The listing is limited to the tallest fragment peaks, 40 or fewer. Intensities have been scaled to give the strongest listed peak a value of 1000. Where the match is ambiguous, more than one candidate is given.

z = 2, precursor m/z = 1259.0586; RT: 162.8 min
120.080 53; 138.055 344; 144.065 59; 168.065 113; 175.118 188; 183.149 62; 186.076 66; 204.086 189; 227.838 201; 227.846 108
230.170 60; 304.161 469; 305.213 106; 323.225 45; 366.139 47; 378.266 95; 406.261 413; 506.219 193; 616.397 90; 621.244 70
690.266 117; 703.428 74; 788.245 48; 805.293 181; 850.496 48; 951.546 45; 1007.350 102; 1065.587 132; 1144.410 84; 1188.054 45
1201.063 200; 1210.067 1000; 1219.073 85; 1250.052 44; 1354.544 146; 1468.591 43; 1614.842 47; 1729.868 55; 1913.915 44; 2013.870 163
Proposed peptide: [TMTpro]-TPLSFTNPLHSDDS[Phospho]DSDER
ID confidence: very strong
Other possibilities: none found
Molecular formula: C96[13C]7H159N26[15N]2O43P
Calculated monoisotopic mass: 2516.1029 Da
Matched intensity: 71%
From protein: Tyrosine-protein phosphatase non-receptor type 12 (PTPN12, Q05209)
Residues: 593-611
Protein's organism: Homo sapiens
Observed mass: 2516.103 Da
Explained peaks: F immonium = 120.08, y1 = 175.12, y2 = 304.16, intact tag = 305.21, a1 = 378.27, b1 = 406.26, y4 = 506.22, b3 = 616.40, y5 = 621.24, y6-H3PO4 = 690.27, b4 = 703.43, y6 = 788.25, y7-H3PO4 = 805.29, b5 = 850.50, b6 = 951.55, y9-H3PO4 = 1007.35, b7 = 1065.59, y10-H3PO4 = 1144.41, parent-H3PO4++ = 1210.07, parent-H2O++ = 1250.05, y12-H3PO4 = 1354.54, y13-H3PO4 = 1468.59, b12 = 1614.84, b13 = 1729.87, b15-H3PO4 = 1913.92, y18-H3PO4 = 2013.87

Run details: The sample originates from Homo sapiens. Sample conditions: method: TMTpro 18-plex, Orbitrap HCD MS2. The protease here was trypsin. Which fragmentation method? HCD.